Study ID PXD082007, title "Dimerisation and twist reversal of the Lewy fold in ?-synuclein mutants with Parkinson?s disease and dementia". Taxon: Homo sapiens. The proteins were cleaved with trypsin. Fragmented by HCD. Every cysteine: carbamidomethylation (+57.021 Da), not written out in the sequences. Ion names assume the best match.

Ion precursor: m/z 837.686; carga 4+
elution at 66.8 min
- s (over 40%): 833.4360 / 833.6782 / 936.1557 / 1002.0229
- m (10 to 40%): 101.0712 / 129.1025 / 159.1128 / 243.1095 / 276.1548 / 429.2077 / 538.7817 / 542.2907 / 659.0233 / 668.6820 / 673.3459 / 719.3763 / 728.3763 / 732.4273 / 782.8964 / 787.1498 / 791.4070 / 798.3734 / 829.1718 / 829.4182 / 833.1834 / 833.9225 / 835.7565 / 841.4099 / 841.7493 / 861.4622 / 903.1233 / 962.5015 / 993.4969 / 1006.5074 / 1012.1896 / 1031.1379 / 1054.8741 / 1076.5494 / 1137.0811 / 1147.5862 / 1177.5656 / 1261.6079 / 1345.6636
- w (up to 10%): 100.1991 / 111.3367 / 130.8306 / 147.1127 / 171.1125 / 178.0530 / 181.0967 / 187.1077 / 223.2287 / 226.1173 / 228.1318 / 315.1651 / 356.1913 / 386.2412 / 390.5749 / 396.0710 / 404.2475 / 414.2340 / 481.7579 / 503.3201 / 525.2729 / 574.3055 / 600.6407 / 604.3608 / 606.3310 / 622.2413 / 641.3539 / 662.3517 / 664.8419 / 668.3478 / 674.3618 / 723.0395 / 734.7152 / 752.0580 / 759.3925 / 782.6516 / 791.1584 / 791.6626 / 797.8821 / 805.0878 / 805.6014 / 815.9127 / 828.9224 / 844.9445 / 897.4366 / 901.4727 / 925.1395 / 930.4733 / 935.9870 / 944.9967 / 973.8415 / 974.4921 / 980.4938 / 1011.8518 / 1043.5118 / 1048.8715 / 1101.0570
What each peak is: 147.1127 [y1], 276.1548 [y2], 404.2475 [y3], 503.3201 [y4], 604.3608 [y5], 732.4273 [y6], 861.4622 [y7], 962.5015 [y8], 481.7579 [y8^2], 1076.5494 [y9], 538.7817 [y9^2], 1147.5862 [y10], 673.3459 [y12^2], 1261.6079 [y23^2], 841.4099 [y23^3], 903.1233 [y25^3], 936.1557 [y26^3], 973.8415 [y27^3], 1011.8518 [y28^3], 791.1584 [y29^4], 187.1077 [b2], 315.1651 [b3], 429.2077 [b4], 542.2907 [b5], 641.3539 [b6], 574.3055 [b11^2], 901.4727 [b17^2], 944.9967 [b18^2], 1002.0229 [b19^2], 668.3478 [b19^3], 1101.0570 [b21^2], 129.1025 [y1-H2O], 386.2412 [y3-H2O], 664.8419 [y12-NH3^2], 1345.6636 [y25-NH3^2], 525.2729 [b5-NH3], 935.9870 [b18-H2O^2], 993.4969 [b19-NH3^2], 159.1128 [a2], 833.1834 [precursor-H2O^4], 833.4360 [precursor-NH3^4], 228.1318 [internal-VQ], 243.1095 [internal-QN], 356.1913 [internal-QNL], 101.0712 [immonium Q], 668.6820 [b19^3 iso1], 791.4070 [y29^4 iso1], 791.6626 [y29^4 iso2], 841.7493 [y23^3 iso1], 1012.1896 [y28^3 iso1]
Ranked matches:
* SVQNLVGKPSHGVRVENSNPTANTEQTVKEK - 99%
Molecular formula: C140H235N45O50
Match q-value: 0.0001
Source protein: Leucine-rich repeat-containing protein 7 (LRRC7, Q96NW7)
Species: Homo sapiens
Measured neutral mass: 3346.715 Da